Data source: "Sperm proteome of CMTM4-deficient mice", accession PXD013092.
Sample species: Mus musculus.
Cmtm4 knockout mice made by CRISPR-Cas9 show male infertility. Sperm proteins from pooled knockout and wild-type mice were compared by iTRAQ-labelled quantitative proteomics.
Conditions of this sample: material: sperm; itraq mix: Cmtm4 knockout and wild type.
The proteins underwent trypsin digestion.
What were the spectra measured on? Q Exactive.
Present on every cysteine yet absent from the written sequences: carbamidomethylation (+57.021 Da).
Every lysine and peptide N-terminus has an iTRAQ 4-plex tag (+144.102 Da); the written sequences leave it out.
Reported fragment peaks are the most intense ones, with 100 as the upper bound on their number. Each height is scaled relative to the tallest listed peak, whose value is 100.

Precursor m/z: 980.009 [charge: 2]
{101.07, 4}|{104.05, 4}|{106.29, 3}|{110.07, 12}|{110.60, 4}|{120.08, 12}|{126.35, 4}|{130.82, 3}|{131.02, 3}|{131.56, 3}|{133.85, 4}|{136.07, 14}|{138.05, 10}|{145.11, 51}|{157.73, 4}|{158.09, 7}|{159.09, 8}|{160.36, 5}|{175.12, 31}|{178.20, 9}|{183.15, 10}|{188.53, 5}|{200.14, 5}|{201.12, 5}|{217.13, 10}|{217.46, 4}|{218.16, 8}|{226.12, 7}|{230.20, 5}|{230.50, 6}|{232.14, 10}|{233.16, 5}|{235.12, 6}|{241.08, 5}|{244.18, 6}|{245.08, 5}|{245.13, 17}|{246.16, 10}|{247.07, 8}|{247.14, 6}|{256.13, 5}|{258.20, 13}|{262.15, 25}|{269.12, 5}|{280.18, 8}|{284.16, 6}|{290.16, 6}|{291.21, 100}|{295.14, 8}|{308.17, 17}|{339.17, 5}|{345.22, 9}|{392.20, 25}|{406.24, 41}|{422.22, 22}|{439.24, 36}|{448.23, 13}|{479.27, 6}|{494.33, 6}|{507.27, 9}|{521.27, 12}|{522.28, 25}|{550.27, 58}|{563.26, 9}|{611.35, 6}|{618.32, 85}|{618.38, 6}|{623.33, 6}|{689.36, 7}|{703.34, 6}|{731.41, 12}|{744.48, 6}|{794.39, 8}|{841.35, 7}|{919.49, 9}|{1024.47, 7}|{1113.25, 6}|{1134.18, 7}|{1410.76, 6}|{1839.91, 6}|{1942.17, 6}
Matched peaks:
291.21,y1
406.24,y2
521.27,y3
618.32,y4
731.41,y5
919.49,y7
308.17,b1
422.22,b2
550.27,b3
794.39,b5
280.18,a1
522.28,a3
201.12,int. VT
217.13,int. PF-CO
226.12,int. QP
245.13,int. PF
247.14,int. FV
295.14,int. FF
392.20,int. PFF
101.07,immonium Q
120.08,immonium F
136.07,immonium Y
145.11,intact tag
Call: YNQPFFVTSLPDDK
How sure: high
Molecular formula: C86[13C]6H135N19[15N]2O26
Calculated monoisotopic mass: 1958.0029 Da
Explained intensity: 55%
Protein match: Tripeptidyl-peptidase 2 (Tpp2, Q64514)